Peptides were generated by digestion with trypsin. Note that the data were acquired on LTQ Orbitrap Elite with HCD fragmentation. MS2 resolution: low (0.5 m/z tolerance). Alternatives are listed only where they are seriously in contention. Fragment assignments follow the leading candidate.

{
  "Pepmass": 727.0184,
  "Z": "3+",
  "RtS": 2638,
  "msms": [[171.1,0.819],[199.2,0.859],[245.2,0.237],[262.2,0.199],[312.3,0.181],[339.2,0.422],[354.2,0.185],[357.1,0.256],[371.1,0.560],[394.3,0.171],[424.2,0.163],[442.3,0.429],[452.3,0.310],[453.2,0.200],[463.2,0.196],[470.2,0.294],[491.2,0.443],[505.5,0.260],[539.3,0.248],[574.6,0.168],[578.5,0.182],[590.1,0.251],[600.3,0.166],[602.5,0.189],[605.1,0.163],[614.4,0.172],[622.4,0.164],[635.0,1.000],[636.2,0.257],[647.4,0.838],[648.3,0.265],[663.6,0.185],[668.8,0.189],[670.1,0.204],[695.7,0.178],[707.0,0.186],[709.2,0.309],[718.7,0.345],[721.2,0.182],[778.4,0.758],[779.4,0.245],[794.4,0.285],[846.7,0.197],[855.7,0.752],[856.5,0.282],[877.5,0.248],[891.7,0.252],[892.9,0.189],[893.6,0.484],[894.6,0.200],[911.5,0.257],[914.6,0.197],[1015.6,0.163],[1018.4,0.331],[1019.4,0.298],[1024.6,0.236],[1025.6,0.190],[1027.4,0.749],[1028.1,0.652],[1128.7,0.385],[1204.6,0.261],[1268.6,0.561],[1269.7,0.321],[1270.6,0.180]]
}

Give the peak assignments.
262.2 is y2 +DK; 491.2 is y4 +ND; 647.4 is y6 +GV; 778.4 is y7 +M; 877.5 is y8 +V; 1024.6 is y9 +F; 1268.6 is y11 +PM(+15.99); 635.0 is y11^2+; 855.7 is y16^2+; 199.2 is b2 +VV; 312.3 is b3 +I; 470.2 is b5 +SA; 911.5 is b10; 578.5 is b12^2+ +PM(+15.99); 245.2 is y2-NH3; 452.3 is b5-H2O; 171.1 is a2; 721.2 is p-H2O^3+; 648.3 is y6 isotope; 779.4 is y7 isotope; 1025.6 is y9 isotope; 1269.7 is y11 isotope

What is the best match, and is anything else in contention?
VVISAPSADAPM(+15.99)FVMGVNDDK - 95%

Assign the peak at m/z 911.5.
m/z 911.5, ion b10, the first 10 residues (VVISAPSADA), charge 1+.